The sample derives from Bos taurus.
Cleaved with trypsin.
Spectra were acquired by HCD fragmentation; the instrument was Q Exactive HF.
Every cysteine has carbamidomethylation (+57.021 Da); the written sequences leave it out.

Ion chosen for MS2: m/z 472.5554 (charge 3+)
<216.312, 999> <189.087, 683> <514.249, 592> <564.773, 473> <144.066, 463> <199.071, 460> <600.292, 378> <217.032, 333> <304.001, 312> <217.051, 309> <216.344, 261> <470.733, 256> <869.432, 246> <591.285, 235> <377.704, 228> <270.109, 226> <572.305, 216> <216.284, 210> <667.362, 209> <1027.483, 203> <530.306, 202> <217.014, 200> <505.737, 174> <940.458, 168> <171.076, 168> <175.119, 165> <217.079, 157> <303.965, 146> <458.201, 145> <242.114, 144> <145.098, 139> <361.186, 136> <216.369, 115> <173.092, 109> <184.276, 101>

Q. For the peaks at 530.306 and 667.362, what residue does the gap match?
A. They sit 137.056 apart, and that matches histidine (H) (residue mass 137.059).

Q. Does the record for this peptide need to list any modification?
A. No.

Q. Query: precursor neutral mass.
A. M = (m/z − 1.00728) × 3 = 1414.644 Da.

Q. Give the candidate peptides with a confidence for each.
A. DTATSADSHQNLR (99%)

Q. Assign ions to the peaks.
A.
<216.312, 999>[?] <189.087, 683>[a2] <514.249, 592>[y9++] <564.773, 473>[y10++] <144.066, 463>[?] <199.071, 460>[b2-H2O] <600.292, 378>[y11++] <217.032, 333>[?] <304.001, 312>[?] <217.051, 309>[?] <216.344, 261>[?] <470.733, 256>[y8++] <869.432, 246>[?] <591.285, 235>[y11-H2O++] <377.704, 228>[y6++] <270.109, 226>[b3-H2O] <572.305, 216>[?] <216.284, 210>[?] <667.362, 209>[y5] <1027.483, 203>[y9] <530.306, 202>[y4] <217.014, 200>[?] <505.737, 174>[y9-NH3++] <940.458, 168>[y8] <171.076, 168>[?] <175.119, 165>[y1] <217.079, 157>[b2] <303.965, 146>[?] <458.201, 145>[?] <242.114, 144>[?] <145.098, 139>[int TA-CO] <361.186, 136>[?] <216.369, 115>[?] <173.092, 109>[int TA] <184.276, 101>[?]

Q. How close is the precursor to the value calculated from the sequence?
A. Referenced to the computed m/z of 472.5552, the error is +0.5 ppm.

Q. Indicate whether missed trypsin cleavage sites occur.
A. The peptide contains none.

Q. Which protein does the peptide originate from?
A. N-acetylated-alpha-linked acidic dipeptidase 2 (NAALAD2, A0AAA9TAD7), residues 36 to 48.